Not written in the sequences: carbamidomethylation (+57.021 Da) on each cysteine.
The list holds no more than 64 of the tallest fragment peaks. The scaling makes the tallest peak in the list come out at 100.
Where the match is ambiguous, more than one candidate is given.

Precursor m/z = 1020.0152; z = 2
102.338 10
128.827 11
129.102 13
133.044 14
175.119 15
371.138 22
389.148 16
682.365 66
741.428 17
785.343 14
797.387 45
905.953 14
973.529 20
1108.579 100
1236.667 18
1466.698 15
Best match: EVCLATEKPTIN[+0.9840]GEAIHR
Match probability: 0.90
Calculated mass: 2038.0153 Da; Mass error: +0.2 ppm; Matched intensity: 79%; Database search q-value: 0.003; Protein's organism: Mus musculus; Residues whose order the peaks leave open: E1-V2, L4-E7, P9-I11, G13-H17
Matched peaks:
  133.04 imm. C(cam)
  175.12 y1
  371.14 b3-H2O
  389.15 b3
  682.37 y6
  785.34 b7-H2O
  797.39 y7
  905.95 y16++
  1108.58 y10
  1236.67 y11

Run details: The biological material was derived from Mus musculus. Recorded for this sample: material: embryonic stem cells; silac mix: Tet1 FLAG IP (light) vs empty vector IP (heavy). Proteins were digested with trypsin. Instrument: LTQ Orbitrap Velos; fragmentation: HCD.